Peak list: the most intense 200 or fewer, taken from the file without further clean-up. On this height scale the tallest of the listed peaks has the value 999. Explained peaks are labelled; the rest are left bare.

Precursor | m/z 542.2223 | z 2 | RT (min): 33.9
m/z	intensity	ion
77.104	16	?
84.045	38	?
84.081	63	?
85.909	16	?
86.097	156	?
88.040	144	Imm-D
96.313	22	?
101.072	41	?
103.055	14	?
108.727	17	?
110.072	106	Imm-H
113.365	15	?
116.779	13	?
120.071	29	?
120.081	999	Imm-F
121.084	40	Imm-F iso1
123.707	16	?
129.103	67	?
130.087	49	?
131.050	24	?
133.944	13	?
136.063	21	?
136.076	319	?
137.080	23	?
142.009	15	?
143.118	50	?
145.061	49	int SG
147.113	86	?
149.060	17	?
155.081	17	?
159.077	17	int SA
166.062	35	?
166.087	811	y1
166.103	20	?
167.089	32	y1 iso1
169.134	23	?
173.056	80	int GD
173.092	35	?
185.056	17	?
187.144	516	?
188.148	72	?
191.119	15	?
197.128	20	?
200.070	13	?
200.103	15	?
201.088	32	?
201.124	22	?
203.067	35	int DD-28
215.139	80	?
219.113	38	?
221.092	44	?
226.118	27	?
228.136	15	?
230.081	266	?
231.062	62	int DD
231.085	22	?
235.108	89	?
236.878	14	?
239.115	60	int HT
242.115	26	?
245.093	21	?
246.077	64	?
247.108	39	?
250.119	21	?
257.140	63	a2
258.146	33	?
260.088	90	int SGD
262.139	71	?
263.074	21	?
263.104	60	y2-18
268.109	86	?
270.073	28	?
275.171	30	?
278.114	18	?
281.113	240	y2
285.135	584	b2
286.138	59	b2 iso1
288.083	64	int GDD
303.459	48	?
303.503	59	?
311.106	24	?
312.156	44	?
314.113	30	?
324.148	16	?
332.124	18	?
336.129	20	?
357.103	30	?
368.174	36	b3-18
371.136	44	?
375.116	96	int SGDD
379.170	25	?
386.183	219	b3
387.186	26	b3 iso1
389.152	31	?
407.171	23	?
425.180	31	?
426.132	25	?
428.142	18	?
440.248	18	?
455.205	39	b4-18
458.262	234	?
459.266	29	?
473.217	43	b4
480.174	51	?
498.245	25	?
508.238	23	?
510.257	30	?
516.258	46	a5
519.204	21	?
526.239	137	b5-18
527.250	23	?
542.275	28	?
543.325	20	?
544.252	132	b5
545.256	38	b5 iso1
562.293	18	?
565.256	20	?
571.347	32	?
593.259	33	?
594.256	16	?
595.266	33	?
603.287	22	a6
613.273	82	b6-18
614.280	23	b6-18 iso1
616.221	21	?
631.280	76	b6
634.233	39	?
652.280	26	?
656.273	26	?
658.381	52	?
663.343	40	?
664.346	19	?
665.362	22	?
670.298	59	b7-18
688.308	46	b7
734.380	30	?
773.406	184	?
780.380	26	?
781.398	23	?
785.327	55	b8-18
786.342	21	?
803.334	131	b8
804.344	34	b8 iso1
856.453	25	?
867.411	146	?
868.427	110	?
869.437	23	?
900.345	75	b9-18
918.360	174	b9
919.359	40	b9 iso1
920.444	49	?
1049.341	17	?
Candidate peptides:
#1 FHTSASGDDF [high]
Precursor error: -0.4 ppm
Bonds covered: 8 of 9
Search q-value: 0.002
From protein: Heat shock protein 83 (Hsp83, P02828)
Species: Drosophila melanogaster
Order not fixed by the main ion series: F1-H2

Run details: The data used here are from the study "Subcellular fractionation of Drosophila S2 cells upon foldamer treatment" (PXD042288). Material from Drosophila melanogaster was analysed. Sample details: material: cultured cells; medium: Schneider's Drosophila medium; time: 48 h. Proteins were proteolysed with trypsin. The spectra come from Q Exactive HF, and fragmentation was by HCD.